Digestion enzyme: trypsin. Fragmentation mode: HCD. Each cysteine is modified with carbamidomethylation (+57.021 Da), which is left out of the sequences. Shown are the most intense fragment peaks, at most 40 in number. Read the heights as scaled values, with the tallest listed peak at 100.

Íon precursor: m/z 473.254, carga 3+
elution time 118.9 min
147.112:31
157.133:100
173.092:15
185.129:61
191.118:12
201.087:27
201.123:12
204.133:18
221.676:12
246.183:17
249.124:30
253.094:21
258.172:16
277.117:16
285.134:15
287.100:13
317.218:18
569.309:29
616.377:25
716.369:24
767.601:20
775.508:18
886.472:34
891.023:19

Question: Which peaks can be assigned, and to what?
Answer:
147.11,y1
157.13,a2
173.09,int(AE-CO)
185.13,b2
201.09,int(AE)
204.13,y2
249.12,int(EF-CO)
253.09,int(HD)
277.12,int(EF)
285.13,int(FH)
317.22,y3
569.31,y5
716.37,y6
886.47,y8

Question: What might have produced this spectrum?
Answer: LAEFAGLFHDIGK
ID confidence: very strong